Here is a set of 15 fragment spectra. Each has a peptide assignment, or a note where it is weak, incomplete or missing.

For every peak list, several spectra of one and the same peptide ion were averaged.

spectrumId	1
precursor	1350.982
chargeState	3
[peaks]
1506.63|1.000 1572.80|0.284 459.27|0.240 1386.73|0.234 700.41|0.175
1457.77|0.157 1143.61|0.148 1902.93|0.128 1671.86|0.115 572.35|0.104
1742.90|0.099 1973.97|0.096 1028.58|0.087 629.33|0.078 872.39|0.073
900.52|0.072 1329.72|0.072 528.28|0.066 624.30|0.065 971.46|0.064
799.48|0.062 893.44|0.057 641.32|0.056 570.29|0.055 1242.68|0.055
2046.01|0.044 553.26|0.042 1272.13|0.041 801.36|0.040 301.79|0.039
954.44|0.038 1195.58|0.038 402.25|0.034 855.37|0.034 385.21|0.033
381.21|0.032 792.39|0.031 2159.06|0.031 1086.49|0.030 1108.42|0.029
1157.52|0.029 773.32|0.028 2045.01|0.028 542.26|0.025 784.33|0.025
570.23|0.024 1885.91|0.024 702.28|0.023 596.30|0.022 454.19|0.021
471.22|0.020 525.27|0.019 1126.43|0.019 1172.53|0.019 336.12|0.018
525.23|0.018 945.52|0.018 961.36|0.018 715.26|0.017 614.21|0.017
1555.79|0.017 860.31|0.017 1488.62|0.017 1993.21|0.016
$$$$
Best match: GEVVNAAC[+57.0215]AVDAGSVDQTVQLGQVRTASLDQDGATSSAVGF
Reliability: low, 60%
Other possibilities: something unlisted [low, 40%]
Assignments: 385.21 [b4]; 553.26 [b6-17]; 570.29 [b6]; 624.30 [b7-17]; 641.32 [b7]; 784.33 [b8-17]; 801.36 [b8]; 855.37 [b9-17]; 872.39 [b9]; 954.44 [b10-17]; 971.46 [b10]; 1086.49 [b11]; 1157.52 [b12]

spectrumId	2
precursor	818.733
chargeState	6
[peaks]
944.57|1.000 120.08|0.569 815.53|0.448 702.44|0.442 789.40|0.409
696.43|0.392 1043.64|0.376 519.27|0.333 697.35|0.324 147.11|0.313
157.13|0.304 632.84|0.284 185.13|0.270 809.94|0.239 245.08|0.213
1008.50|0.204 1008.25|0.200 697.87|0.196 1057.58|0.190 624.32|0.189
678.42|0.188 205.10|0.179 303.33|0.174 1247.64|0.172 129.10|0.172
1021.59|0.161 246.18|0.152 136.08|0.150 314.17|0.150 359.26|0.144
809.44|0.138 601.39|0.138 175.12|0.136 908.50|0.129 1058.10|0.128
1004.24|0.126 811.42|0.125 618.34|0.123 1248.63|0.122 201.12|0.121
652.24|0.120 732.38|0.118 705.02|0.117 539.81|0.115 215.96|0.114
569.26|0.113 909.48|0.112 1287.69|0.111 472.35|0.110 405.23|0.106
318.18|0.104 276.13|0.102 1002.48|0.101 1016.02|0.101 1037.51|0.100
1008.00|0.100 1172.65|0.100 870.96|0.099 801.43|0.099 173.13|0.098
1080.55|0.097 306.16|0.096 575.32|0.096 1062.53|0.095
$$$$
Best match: FGATDC[+57.0215]INPNDYDKPIKDVLLDINKWGIDHTFEC[+57.0215]IGNVNVMR
Reliability: fairly high, 90%
Other possibilities: -
Species: Escherichia coli
Assignments: 120.08 [immonium F]; 136.08 [immonium Y]; 175.12 [y1]; 205.10 [b2]; 276.13 [b3]; 306.16 [y2]; 405.23 [y3]; 519.27 [y4]; 618.34 [y5]; 652.24 [b6]; 732.38 [y6]; 789.40 [y7]

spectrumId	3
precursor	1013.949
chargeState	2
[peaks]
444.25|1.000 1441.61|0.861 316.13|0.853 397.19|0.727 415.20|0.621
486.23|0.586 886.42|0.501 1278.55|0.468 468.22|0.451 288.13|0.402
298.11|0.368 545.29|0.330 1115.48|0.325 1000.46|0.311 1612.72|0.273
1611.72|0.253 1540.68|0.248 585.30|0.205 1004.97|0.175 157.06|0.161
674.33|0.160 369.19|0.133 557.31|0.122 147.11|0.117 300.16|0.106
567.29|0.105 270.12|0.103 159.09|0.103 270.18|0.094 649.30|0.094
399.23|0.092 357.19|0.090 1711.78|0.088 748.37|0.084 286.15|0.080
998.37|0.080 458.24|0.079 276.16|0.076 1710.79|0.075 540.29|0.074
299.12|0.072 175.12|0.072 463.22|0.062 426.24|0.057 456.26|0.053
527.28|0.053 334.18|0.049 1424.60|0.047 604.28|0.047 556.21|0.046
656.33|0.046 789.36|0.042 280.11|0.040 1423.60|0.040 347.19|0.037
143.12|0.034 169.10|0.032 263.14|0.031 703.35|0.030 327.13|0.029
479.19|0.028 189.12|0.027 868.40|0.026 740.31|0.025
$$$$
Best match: EWVAVYYDN[+0.9840]PDETPAEK
Reliability: high, 99%
Other possibilities: -
Species: Escherichia coli
Assignments: 147.11 [y1]; 159.09 [immonium W]; 169.10 [int. PA]; 263.14 [int. VY]; 270.18 [int. VAV]; 276.16 [y2]; 286.15 [int. WV]; 288.13 [a2]; 316.13 [b2]; 327.13 [int. YY]; 334.18 [int. AVY]; 347.19 [y3]; 357.19 [int. WVA]; 397.19 [b3-18]; 415.20 [b3]; 426.24 [y4-18]; 444.25 [y4]; 456.26 [int. WVAV]; 458.24 [a4]; 468.22 [b4-18]; 486.23 [b4]; 527.28 [y5-18]; 545.29 [y5]; 557.31 [a5]; 567.29 [b5-18]; 585.30 [b5]; 656.33 [y6-18]; 674.33 [y6]; 748.37 [b6]; 789.36 [y7]; 868.40 [y8-18]; 886.42 [y8]; 1711.78 [y15]

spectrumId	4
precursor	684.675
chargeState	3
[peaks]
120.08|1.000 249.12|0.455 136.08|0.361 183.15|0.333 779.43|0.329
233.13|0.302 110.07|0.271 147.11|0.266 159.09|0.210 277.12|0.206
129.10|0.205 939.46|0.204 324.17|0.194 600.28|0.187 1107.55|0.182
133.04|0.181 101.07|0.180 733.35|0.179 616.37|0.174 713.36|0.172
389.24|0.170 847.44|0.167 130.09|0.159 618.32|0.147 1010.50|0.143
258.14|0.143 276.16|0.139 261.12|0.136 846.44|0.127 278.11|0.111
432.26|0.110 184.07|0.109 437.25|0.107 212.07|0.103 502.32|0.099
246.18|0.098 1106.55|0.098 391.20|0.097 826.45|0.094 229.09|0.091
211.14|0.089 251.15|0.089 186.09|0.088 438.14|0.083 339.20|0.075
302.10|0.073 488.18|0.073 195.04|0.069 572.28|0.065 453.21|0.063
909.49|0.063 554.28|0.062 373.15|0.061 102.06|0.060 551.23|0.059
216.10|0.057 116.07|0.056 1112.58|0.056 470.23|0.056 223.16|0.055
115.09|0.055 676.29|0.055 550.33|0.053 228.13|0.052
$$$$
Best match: FESVHILTN[+0.9840]AC[+57.0215]YNLLEK
Reliability: high, 99%
Other possibilities: -
Species: Escherichia coli
Assignments: 102.06 [immonium E]; 110.07 [immonium H]; 120.08 [immonium F]; 129.10 [y1-18]; 130.09 [y1-17]; 133.04 [immonium C(cam)]; 136.08 [immonium Y]; 147.11 [y1]; 223.16 [int. HI-28]; 228.13 [int. NL]; 249.12 [a2]; 251.15 [int. HI]; 258.14 [y2-18]; 276.16 [y2]; 277.12 [b2]; 278.11 [int. YN]; 324.17 [int. SVH]; 389.24 [y3]; 391.20 [int. YNL]; 437.25 [int. SVHI]; 438.14 [int. C[+57.0215]YN]; 453.21 [int. ESVH]; 470.23 [y7^2]; 502.32 [y4]; 551.23 [int. C[+57.0215]YNL]; 572.28 [a5]; 600.28 [b5]; 616.37 [y5]; 713.36 [b6]; 779.43 [y6]; 826.45 [b7]; 909.49 [b8-18]; 939.46 [y7]; 1010.50 [y8]

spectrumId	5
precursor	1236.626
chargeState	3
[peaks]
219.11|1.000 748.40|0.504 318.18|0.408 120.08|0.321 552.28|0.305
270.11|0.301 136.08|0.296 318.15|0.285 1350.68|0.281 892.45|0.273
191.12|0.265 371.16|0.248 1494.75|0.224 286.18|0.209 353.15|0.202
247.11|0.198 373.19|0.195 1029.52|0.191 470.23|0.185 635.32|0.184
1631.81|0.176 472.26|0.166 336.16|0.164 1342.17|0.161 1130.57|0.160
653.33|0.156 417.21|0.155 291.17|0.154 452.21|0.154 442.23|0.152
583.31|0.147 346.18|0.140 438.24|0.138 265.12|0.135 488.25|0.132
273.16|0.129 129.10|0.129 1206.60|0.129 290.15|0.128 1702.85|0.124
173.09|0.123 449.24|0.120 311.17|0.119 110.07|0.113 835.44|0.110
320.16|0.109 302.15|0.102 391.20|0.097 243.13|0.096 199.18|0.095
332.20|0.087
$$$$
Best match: FAVYTALLEPGDTVLGMNLAHGGHLTHGSPVNFSGK
Reliability: fairly high, 90%
Other possibilities: -
Species: Escherichia coli
Assignments: 110.07 [immonium H]; 120.08 [immonium F]; 129.10 [y1-18]; 136.08 [immonium Y]; 173.09 [int. TA]; 191.12 [a2]; 219.11 [b2]; 243.13 [int. LE]; 247.11 [int. YT-18]; 265.12 [int. YT]; 270.11 [int. PGD]; 273.16 [y3-18]; 286.18 [int. TAL]; 291.17 [y3]; 302.15 [int. LGM]; 311.17 [int. PVN]; 318.15 [int. YTA-18]; 318.18 [b3]; 336.16 [int. YTA]; 371.16 [int. PGDT]; 438.24 [y4]; 449.24 [int. YTAL]; 470.23 [int. PGDTV]; 552.28 [y5]; 583.31 [int. PGDTVL]; 635.32 [b6-18]; 653.33 [b6]; 748.40 [y7]; 835.44 [y8]; 892.45 [y9]; 1029.52 [y10]; 1130.57 [y11]; 1342.17 [y27-17^2]; 1350.68 [y27^2]; 1494.75 [y15]; 1631.81 [y16]; 1702.85 [y17]

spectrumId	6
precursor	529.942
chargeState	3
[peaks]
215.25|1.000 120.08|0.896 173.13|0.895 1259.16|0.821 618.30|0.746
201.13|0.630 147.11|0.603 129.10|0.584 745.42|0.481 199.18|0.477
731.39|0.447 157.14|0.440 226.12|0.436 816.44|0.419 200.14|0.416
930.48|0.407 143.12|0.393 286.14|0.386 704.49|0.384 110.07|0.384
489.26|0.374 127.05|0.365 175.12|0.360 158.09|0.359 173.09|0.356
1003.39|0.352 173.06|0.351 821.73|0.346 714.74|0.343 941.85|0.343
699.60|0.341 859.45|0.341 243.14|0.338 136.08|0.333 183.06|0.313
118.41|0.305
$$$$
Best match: GDLASITAQLEQWR
Reliability: high, 99%
Other possibilities: -
Species: Escherichia coli
Assignments: 158.09 [y1-17]; 173.06 [b2]; 175.12 [y1]; 286.14 [b3]; 489.26 [y3]; 618.30 [y4]; 731.39 [y5]; 859.45 [y6]; 930.48 [y7]

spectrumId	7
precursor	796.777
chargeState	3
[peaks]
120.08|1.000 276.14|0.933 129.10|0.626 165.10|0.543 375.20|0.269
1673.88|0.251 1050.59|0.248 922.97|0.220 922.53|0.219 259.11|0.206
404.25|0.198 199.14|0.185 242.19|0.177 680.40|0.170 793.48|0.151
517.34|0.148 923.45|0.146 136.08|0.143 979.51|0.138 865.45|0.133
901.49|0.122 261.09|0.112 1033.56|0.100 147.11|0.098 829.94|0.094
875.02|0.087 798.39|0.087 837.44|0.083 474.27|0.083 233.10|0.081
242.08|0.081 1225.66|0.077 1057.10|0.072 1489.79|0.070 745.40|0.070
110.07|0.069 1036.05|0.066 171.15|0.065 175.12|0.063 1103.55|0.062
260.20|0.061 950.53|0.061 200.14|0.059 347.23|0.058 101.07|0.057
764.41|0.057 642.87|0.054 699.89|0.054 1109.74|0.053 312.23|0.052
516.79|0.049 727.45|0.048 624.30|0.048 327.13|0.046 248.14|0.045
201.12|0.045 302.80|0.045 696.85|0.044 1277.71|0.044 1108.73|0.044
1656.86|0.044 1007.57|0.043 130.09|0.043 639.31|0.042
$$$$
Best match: FQVVIKPSPDNIQELYLGSLK
Reliability: high, 99%
Other possibilities: -
Species: Escherichia coli
Assignments: 101.07 [immonium Q]; 120.08 [immonium F]; 129.10 [y1-18]; 130.09 [y1-17]; 136.08 [immonium Y]; 147.11 [y1]; 171.15 [int. VV-28]; 199.14 [int. VV]; 201.12 [int. SL]; 242.19 [y2-18]; 248.14 [a2]; 259.11 [b2-17]; 260.20 [y2]; 276.14 [b2]; 312.23 [int. VVI]; 327.13 [int. PDN]; 347.23 [y3]; 375.20 [b3]; 404.25 [y4]; 474.27 [b4]; 516.79 [y9-18^2]; 517.34 [y5]; 624.30 [int. PSPDNI]; 680.40 [y6]; 745.40 [y13^2]; 793.48 [y7]; 837.44 [y15^2]; 901.49 [y16^2]; 922.53 [y8]; 1007.57 [y18^2]; 1033.56 [y9-17]; 1050.59 [y9]; 1057.10 [y19^2]; 1225.66 [b11]; 1277.71 [y11]; 1489.79 [y13]; 1656.86 [y15-17]; 1673.88 [y15]

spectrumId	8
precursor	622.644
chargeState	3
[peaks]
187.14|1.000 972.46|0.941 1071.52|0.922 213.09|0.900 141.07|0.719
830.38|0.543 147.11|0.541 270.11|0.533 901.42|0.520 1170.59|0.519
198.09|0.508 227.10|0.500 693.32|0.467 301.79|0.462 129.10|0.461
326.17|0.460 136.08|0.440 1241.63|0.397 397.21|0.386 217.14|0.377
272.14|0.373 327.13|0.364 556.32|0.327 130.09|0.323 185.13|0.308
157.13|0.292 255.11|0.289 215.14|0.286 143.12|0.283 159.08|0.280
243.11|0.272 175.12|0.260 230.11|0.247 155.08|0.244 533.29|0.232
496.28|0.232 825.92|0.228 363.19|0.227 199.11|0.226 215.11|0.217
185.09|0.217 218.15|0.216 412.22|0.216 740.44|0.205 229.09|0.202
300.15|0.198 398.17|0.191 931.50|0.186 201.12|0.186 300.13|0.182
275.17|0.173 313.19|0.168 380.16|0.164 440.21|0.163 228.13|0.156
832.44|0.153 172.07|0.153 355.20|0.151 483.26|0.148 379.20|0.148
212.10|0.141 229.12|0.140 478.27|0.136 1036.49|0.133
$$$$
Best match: GGAGGPDLAVVAAHC[+57.0215]GLSEK
Reliability: high, 99%
Other possibilities: -
Species: Escherichia coli
Assignments: 129.10 [y1-18]; 130.09 [y1-17]; 147.11 [y1]; 212.10 [int. GGP]; 215.11 [a4]; 243.11 [b4]; 270.11 [int. GPD]; 272.14 [a5]; 300.13 [b5]; 300.15 [int. DLA]; 326.17 [int. PDL]; 327.13 [int. GGPD]; 363.19 [y3]; 397.21 [int. PDLA]; 496.28 [int. PDLAV]; 533.29 [y5]; 693.32 [y6]; 830.38 [y7]; 901.42 [y8]; 972.46 [y9]; 1071.52 [y10]; 1170.59 [y11]; 1241.63 [y12]

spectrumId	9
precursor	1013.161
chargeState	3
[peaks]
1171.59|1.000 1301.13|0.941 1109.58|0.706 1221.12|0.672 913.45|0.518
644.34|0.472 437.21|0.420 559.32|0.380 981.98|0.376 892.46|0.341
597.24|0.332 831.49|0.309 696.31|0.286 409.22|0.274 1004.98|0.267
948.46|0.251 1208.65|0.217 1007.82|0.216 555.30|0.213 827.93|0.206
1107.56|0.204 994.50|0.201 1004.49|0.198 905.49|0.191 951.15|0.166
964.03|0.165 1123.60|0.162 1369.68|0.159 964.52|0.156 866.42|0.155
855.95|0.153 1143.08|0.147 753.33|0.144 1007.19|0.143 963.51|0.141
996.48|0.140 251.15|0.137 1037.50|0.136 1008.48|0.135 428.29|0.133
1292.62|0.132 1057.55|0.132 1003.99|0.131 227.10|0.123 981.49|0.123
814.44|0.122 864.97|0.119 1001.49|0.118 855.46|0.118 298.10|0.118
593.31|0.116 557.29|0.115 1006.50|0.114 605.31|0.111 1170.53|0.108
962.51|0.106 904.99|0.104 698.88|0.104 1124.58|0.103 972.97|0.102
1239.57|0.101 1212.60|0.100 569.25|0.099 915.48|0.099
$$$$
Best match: GELHC[+57.0215]VGATTLDEYRQYIEKDAALER
Reliability: fairly high, 90%
Other possibilities: -
Species: Escherichia coli
Assignments: 251.15 [int. LH]; 298.10 [int. HC[+57.0215]]; 409.22 [a4]; 437.21 [b4]; 559.32 [y5]; 569.25 [a5]; 597.24 [b5]; 696.31 [b6]; 753.33 [b7]; 827.93 [y13^2]; 892.46 [y14^2]; 913.45 [y23^3]; 951.15 [y24^3]; 1006.50 [y16^2]; 1008.48 [b10-18]; 1107.56 [y18^2]; 1143.08 [y19^2]; 1171.59 [y20^2]; 1212.60 [y21-17^2]; 1221.12 [y21^2]; 1292.62 [y22-17^2]; 1301.13 [y22^2]; 1369.68 [y23^2]

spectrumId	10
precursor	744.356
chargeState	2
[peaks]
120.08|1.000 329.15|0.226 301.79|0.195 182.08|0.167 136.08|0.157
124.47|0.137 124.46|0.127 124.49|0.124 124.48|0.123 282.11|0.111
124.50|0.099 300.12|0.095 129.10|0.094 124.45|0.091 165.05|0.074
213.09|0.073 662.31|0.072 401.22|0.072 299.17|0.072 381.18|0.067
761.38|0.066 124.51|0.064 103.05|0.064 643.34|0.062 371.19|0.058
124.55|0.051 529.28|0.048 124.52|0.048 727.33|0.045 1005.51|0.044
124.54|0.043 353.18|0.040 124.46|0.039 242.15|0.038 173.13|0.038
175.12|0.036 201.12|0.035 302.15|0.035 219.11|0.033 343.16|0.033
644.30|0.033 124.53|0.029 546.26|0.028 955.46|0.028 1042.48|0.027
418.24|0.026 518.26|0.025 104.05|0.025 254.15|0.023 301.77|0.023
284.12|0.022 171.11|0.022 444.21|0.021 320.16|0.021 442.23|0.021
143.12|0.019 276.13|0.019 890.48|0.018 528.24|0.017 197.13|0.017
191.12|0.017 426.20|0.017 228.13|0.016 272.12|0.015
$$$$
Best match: FATAGVDVPDSVFY
Reliability: fairly high, 90%
Other possibilities: -
Species: Escherichia coli
Assignments: 120.08 [immonium F]; 136.08 [immonium Y]; 182.08 [y1]; 191.12 [a2]; 197.13 [int. VP]; 213.09 [int. PD]; 219.11 [b2]; 228.13 [int. AGV]; 272.12 [int. GVD]; 282.11 [int. PDS-18]; 300.12 [int. PDS]; 302.15 [b3-18]; 320.16 [b3]; 329.15 [y2]; 343.16 [int. AGVD]; 371.19 [int. GVDV]; 529.28 [b6-18]; 546.26 [int. PDSVF]; 644.30 [b7-18]; 662.31 [b7]; 727.33 [y6]; 761.38 [b8]; 955.46 [b10-18]; 1042.48 [b11-18]

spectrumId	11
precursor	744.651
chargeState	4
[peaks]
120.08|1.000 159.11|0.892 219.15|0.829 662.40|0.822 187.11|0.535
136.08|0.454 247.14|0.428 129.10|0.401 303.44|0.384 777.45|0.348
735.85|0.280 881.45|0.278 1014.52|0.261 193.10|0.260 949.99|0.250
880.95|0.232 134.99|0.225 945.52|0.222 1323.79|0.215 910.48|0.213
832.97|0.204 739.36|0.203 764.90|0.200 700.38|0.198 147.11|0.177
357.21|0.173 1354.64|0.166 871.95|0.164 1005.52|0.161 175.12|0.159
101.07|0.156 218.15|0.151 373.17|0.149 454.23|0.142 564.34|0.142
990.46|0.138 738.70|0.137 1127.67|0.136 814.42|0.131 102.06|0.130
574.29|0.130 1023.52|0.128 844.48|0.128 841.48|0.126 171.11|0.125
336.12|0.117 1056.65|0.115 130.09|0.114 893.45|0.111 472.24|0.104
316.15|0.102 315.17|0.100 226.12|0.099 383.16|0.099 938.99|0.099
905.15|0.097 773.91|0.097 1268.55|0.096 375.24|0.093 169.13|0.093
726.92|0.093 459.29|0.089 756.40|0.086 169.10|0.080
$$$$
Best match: FVAQQKVDSSGFQTEPVAADGKLLIQAK
Reliability: fairly high, 90%
Other possibilities: -
Species: Escherichia coli
Assignments: 101.07 [immonium Q]; 102.06 [immonium E]; 120.08 [immonium F]; 129.10 [y1-18]; 130.09 [y1-17]; 147.11 [y1]; 218.15 [y2]; 219.15 [a2]; 247.14 [b2]; 454.23 [int. PVAAD]; 459.29 [y4]; 564.34 [y11^2]; 574.29 [b5]; 662.40 [y13^2]; 726.92 [y14^2]; 777.45 [y15^2]; 832.97 [y16-17^2]; 841.48 [y16^2]; 910.48 [y26^3]; 1056.65 [y10]; 1127.67 [y11]; 1323.79 [y13]

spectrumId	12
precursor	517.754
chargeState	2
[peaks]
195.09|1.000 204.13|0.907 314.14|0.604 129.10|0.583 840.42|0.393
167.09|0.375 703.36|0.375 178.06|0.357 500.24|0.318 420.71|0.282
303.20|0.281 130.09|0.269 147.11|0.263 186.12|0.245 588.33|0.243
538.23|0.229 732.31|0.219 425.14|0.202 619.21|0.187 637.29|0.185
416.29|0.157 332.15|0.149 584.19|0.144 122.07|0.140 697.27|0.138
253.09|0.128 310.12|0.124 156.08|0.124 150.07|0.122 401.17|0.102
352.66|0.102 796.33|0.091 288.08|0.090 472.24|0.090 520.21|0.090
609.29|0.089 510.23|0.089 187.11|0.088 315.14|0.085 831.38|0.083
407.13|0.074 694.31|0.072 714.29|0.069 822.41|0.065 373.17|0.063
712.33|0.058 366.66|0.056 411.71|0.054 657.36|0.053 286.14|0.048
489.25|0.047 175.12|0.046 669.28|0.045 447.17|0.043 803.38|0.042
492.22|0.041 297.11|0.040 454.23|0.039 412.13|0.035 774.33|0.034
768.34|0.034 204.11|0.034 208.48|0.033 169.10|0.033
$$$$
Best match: GHHN[+0.9840]GDIVGK
Reliability: high, 99%
Other possibilities: -
Species: Escherichia coli
Assignments: 129.10 [y1-18]; 130.09 [y1-17]; 147.11 [y1]; 167.09 [a2]; 186.12 [y2-18]; 187.11 [y2-17]; 195.09 [b2]; 204.13 [y2]; 253.09 [int. HN[+0.9840]]; 286.14 [int. GDI]; 288.08 [int. N[+0.9840]GD]; 303.20 [y3]; 310.12 [b6^2]; 314.14 [b3-18]; 315.14 [b3-18+i]; 332.15 [b3]; 366.66 [b7^2]; 401.17 [int. N[+0.9840]GDI]; 411.71 [y8-18^2]; 416.29 [y4]; 420.71 [y8^2]; 425.14 [int. HN[+0.9840]GD]; 447.17 [b4]; 489.25 [y9^2]; 588.33 [y6]; 703.36 [y7]; 714.29 [b7-18]; 732.31 [b7]; 803.38 [a8]; 822.41 [y8-18]; 831.38 [b8]; 840.42 [y8]

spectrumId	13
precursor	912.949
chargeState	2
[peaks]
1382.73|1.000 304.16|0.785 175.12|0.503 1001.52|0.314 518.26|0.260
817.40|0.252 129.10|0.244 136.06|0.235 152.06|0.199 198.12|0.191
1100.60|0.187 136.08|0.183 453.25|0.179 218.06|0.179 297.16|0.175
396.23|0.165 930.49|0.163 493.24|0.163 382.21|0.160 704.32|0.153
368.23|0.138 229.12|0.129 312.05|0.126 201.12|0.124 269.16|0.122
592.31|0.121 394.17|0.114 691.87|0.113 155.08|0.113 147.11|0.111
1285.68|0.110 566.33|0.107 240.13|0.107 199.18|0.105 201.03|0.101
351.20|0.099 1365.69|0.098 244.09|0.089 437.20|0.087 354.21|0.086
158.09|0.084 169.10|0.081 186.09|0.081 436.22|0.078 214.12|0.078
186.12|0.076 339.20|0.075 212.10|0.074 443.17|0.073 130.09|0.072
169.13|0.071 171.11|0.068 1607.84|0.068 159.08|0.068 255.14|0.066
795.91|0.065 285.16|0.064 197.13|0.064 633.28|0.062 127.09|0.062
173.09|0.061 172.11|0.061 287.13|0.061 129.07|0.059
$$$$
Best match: GC[+57.0215]PQPGQVAIIADVDER
Reliability: high, 99%
Other possibilities: -
Assignments: 127.09 [int. PG-28]; 155.08 [int. PG]; 158.09 [y1-17]; 171.11 [int. VA]; 175.12 [y1]; 186.09 [int. GQ]; 218.06 [b2]; 285.16 [int. GQV]; 287.13 [y2-17]; 304.16 [y2]; 382.21 [int. PGQV]; 443.17 [b4]; 453.25 [int. PGQVA]; 518.26 [y4]; 566.33 [int. PGQVAI]; 633.28 [y5]; 691.87 [y13^2]; 704.32 [y6]; 795.91 [y15-17^2]; 817.40 [y7]; 930.49 [y8]; 1001.52 [y9]; 1100.60 [y10]; 1285.68 [y12]; 1382.73 [y13]; 1607.84 [y15]

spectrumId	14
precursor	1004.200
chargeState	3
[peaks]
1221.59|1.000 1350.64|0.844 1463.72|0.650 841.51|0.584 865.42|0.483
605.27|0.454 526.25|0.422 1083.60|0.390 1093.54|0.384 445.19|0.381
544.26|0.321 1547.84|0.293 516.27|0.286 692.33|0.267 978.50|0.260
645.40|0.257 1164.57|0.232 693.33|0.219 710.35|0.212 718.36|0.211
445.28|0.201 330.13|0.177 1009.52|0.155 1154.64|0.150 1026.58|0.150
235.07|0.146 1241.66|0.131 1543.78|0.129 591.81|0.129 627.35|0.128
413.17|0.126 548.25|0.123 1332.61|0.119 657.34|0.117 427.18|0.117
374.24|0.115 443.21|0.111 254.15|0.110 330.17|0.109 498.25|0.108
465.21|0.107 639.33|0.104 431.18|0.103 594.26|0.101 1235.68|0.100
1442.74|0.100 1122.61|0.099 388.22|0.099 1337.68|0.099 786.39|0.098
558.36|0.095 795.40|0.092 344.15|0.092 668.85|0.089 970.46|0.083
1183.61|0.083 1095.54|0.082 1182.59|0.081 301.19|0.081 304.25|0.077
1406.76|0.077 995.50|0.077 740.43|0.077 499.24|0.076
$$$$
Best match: EVGPNNVPYIVATITSNSAGGQPVSLANLK
Reliability: fairly high, 90%
Other possibilities: -
Species: Escherichia coli
Assignments: 254.15 [int. VGP]; 374.24 [y3]; 445.28 [y4]; 558.36 [y5]; 594.26 [b6-17]; 645.40 [y6]; 692.33 [b7-18]; 693.33 [b7-17]; 710.35 [b7]; 841.51 [y8]; 970.46 [b9]; 1026.58 [y10]; 1083.60 [y11]; 1154.64 [y12]; 1164.57 [b11-18]; 1182.59 [b11]; 1183.61 [b11+i]; 1235.68 [b12-18]; 1241.66 [y13]; 1337.68 [b13-17]; 1442.74 [y15]; 1543.78 [y16]

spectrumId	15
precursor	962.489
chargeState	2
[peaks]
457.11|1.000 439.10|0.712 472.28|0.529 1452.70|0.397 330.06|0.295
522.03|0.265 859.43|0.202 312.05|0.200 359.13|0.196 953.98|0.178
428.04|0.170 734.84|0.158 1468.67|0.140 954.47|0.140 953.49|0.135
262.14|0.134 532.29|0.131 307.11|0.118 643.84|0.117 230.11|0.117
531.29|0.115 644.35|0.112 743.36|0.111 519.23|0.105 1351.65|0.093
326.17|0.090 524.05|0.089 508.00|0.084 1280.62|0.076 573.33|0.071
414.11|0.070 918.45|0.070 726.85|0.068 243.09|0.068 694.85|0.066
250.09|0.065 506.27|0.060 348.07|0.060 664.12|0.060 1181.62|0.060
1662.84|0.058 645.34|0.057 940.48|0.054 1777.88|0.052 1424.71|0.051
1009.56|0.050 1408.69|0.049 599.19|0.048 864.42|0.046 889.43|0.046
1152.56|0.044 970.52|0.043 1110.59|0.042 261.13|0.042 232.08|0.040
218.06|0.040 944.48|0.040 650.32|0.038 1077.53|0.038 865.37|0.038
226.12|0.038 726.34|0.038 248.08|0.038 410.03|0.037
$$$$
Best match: GC[+57.0215]VQAARPNPTQATPIDK
Reliability: high, 99%
Other possibilities: -
Species: Escherichia coli
Assignments: 218.06 [b2]; 262.14 [y2]; 326.17 [int. PID]; 472.28 [y4]; 573.33 [y5]; 726.34 [b7-17]; 726.85 [b14^2]; 743.36 [b7]; 889.43 [b17^2]; 953.49 [parent-18^2]; 953.98 [parent-17^2]; 954.47 [b9]; 970.52 [y9]; 1152.56 [b11]; 1181.62 [y11]; 1280.62 [b12]; 1351.65 [b13]; 1424.71 [a14]; 1452.70 [b14]; 1662.84 [b16]; 1777.88 [b17]

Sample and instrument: The biological source of the sample is Escherichia coli. Fragmented using HCD.